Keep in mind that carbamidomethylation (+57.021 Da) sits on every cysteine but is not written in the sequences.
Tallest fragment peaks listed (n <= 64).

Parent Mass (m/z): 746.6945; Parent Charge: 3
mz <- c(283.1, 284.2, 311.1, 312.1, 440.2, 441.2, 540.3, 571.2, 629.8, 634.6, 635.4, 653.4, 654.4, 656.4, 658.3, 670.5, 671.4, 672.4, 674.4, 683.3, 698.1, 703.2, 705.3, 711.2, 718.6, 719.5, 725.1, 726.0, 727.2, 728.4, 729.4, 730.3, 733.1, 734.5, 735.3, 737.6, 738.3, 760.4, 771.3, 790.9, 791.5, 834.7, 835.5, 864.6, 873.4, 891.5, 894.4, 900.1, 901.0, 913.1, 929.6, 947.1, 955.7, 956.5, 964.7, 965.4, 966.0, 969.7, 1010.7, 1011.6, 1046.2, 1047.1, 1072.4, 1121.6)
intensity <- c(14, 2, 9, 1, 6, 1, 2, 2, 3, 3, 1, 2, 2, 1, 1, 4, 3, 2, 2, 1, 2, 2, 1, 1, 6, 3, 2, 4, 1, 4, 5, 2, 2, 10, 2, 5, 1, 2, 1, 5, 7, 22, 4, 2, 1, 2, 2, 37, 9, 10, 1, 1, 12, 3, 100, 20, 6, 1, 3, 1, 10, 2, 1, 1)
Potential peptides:
#1 FYEMSLQAFNIFSQHTFK	99%
Formula: C106H148N24O28S
Precursor mass error: +0.0 ppm
Explained intensity: 62%
Bonds covered: 7 of 17
Interpreted peaks: 670.5 y11²⁺, 734.5 y12²⁺, 790.9 y13²⁺, 834.7 y14²⁺, 900.1 y15²⁺, 964.7 y16²⁺, 1046.2 y17²⁺, 311.1 b2, 440.2 b3, 571.2 b4, 729.4 y6-H2O, 955.7 y16-H2O²⁺, 283.1 a2, 441.2 b3 13C, 730.3 y6-H2O 13C

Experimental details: Experimental condition: run type: standard; material: synthetic tryptic peptide pool. Instrument: Orbitrap Fusion ETD (fragmentation by CID). Fragment tolerance: 0.5 m/z. Source: synthetic peptides.